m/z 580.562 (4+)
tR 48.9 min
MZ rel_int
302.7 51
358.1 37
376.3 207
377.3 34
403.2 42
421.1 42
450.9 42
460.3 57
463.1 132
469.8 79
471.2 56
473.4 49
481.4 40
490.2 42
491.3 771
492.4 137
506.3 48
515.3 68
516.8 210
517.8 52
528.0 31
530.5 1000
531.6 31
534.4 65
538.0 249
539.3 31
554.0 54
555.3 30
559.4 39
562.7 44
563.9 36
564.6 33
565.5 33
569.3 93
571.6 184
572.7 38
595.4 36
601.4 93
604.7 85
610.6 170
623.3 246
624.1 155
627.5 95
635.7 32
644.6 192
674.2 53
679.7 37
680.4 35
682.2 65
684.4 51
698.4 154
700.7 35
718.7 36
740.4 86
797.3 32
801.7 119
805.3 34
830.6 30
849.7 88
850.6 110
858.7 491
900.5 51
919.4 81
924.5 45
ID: [+229.1629]-EVTDMNLNVINEGGIDK[+229.1629] (prob. 0.99)
Modified residues: a TMT 6/10/11-plex tag on the N-terminus and a TMT 6/10/11-plex tag on K17 | Formula: C93[13C]8H169N23[15N]2O34S | Share of listed intensity explained: 40% | Bonds covered: 10 of 16 | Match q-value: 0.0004 | Protein's organism: Homo sapiens | Precursor neutral mass: 2318.219 Da | Residues the ladder does not order: E1-T3, N8-V9, I10-E12
Ion assignments: y2+ at 491.3, b14++ at 858.7, y8++ at 538.0, b9++ at 623.3, y1+ at 376.3, y10++ at 644.6, y2+ isotope at 492.4, b12++ at 801.7, b14-H2O++ at 849.7, b6+ at 919.4, b4+ at 674.2, b3+ at 559.4, b5+ at 805.3, y1+ isotope at 377.3

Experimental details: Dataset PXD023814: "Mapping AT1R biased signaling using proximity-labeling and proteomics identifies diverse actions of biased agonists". The sample was sourced from Homo sapiens. Conditions of this sample: material: cells (streptavidin-enriched proximity-labeled proteins); genotype: doxycycline-inducible AT1R-APEX overexpression; extract: biotin-streptavidin enrichment; method: TMT multiplexed labeling, Orbitrap. Digested with trypsin. Dissociation method: CID. MS2 resolution: low (0.5 m/z tolerance).